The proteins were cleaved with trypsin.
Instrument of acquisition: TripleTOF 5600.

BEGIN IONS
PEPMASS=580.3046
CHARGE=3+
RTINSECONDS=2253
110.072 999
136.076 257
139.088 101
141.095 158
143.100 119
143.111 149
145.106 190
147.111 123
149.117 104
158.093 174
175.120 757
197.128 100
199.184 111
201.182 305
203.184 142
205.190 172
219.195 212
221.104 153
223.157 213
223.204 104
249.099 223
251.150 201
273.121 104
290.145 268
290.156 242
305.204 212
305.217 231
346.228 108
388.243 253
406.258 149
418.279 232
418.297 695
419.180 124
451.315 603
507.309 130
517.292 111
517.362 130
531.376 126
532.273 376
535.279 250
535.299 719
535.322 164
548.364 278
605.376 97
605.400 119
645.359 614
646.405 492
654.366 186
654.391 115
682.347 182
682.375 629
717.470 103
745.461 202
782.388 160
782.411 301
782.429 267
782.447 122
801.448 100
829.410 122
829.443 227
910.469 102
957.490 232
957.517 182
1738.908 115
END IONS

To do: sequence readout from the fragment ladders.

For the precursor at m/z 580.3046 in charge state 3+, the neutral mass is 1737.892 Da.

y fragments, read from the C-terminus, starting with one water and one proton (19.018):
y1 175.120: +156.102 = R
y2 290.145: +115.025 = D
y3 419.180: +129.035 = E
y4 532.273: +113.093 = L/I
y5 645.359: +113.086 = L/I
y6 782.411: +137.052 = H
y7 910.469: +128.058 = Q
The gap from the last y ion to the whole peptide (MH+) is 828.43, which corresponds to a gap that this step does not resolve

Reading from the N-terminal end, the b series starts at a proton (1.007):
b1 406.258: +405.251 = T with the terminal +304.21
b2 535.299: +129.041 = E
b3 682.375: +147.076 = F
b4 829.443: +147.068 = F
b5 957.490: +128.047 = Q

The spectrum matches (itraq8)-TEFFQHLIEDR, whose calculated mass is 1737.899 Da. Telling L from I takes more than these masses.

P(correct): 0.99
Matched peaks: 110.07 = H immonium, 175.12 = y1, 535.30 = b2, 682.38 = b3, 645.36 = y5, 532.27 = y4, 782.41 = y6, 290.15 = y2, 957.49 = b5, 829.44 = b4, 251.15 = internal-HL, 654.37 = a3, 158.09 = y1-NH3, 406.26 = b1, 507.31 = a2, 419.18 = y3, 1738.91 = precursor, 517.29 = b2-H2O, 273.12 = y2-NH3, 910.47 = y7